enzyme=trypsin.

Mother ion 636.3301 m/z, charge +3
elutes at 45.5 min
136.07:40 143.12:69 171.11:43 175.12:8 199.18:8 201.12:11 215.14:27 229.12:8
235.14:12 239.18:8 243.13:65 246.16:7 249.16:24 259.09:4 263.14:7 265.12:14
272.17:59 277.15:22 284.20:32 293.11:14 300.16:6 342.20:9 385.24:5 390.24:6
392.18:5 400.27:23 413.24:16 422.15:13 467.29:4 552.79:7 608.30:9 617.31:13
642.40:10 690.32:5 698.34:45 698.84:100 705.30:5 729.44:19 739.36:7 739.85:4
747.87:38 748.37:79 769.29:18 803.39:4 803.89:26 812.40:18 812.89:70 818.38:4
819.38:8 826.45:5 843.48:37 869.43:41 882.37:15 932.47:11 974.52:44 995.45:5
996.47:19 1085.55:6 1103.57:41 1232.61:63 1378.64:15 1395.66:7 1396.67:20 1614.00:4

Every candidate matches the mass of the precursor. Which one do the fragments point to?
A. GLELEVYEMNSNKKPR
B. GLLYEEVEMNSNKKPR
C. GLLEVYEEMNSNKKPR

C, GLLEVYEEMNSNKKPR.

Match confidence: 99%
Peak identities: y1 at 175.12, y2 at 272.17, y3 at 400.27, y5 at 642.40, y6 at 729.44, y7 at 843.48, y8 at 974.52, y9 at 1103.57, y10 at 1232.61, y11 at 1395.66, y11^2 at 698.34, y12^2 at 747.87, y13^2 at 812.40, b2 at 171.11, b3 at 284.20, b4 at 413.24, y7-17 at 826.45, y9-18 at 1085.55, y10-17^2 at 608.30, y11-17 at 1378.64, y12-17^2 at 739.36, y13-18^2 at 803.39, y13-17^2 at 803.89, a2 at 143.12, a4 at 385.24, internal EV-28 at 201.12, internal LE-28 at 215.14, internal EV at 229.12, internal VY-28 at 235.14, internal LE at 243.13, internal EE at 259.09, internal VY at 263.14, internal YE-28 at 265.12, internal YE at 293.11, internal LEV at 342.20, internal EVY at 392.18, internal YEE at 422.15